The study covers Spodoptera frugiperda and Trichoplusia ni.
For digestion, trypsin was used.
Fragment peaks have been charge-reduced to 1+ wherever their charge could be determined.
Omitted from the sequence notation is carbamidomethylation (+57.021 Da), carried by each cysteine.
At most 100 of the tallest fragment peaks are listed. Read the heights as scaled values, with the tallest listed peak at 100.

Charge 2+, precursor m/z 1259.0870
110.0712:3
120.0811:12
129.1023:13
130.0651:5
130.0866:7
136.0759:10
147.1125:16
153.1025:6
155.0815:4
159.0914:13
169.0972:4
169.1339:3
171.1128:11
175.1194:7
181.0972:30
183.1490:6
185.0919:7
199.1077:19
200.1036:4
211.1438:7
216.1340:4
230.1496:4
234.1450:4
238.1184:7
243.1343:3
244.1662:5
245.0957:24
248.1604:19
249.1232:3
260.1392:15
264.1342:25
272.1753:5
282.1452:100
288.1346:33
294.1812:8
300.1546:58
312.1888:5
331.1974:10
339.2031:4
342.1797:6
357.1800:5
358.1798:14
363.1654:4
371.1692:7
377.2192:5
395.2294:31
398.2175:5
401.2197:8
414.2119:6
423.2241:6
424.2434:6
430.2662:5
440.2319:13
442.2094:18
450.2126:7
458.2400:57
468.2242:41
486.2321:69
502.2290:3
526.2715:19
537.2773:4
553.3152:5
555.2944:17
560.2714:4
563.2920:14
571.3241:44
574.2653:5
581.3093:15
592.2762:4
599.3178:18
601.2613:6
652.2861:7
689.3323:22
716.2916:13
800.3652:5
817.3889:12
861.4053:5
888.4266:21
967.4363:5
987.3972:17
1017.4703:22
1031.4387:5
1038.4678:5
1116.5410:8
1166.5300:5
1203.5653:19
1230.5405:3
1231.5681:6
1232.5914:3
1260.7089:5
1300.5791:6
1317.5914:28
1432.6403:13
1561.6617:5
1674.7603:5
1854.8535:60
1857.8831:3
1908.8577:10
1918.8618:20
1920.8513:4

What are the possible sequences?
PTTWLPM[Oxidation]LENDSVEAQYMFTK - 0.98

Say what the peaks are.
b(3)-H2O at 282.1452, b(4) at 486.2321, y(16)-CH4SO at 1854.8535, b(3) at 300.1546, a(4) at 458.2400, a(5) at 571.3241, b(4)-H2O at 468.2242, internal TW at 288.1346, y(3) at 395.2294, b(2)-H2O at 181.0972, internal PM[Oxidation] at 245.0957, y(8) at 1017.4703, y(5) at 689.3323, y(7) at 888.4266, y(16) at 1918.8618, y(4) at 526.2715, y(10) at 1203.5653, y(2) at 248.1604, b(2) at 199.1077, b(5) at 599.3178, y(1) at 147.1125, internal TW-CO at 260.1392, b(5)-H2O at 581.3093, internal LPM[Oxidation] at 358.1798, Imm-W at 159.0914, y(12) at 1432.6403, internal PM[Oxidation]LEND at 716.2916, y(1)-H2O at 129.1023, y(6) at 817.3889, Imm-F at 120.0811, a(2) at 171.1128, Imm-Y at 136.0759, y(9) at 1116.5410, internal TWL at 401.2197, y(1)-NH3 at 130.0866, internal LP at 211.1438, y(11)-H2O at 1300.5791, internal PM[Oxidation]LEN at 601.2613, internal LP-CO at 183.1490, y(14) at 1674.7603, y(6)-NH3 at 800.3652, y(3)-H2O at 377.2192, y(2)-H2O at 230.1496, internal AQY at 363.1654, internal AQ at 200.1036, internal FT at 249.1232, internal LE at 243.1343

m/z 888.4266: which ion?
Assignment for m/z 888.4266: y(7), i.e. the last 7 residues (AQYMFTK), charge 1+.

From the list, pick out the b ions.
b2, b3, b4 and b5.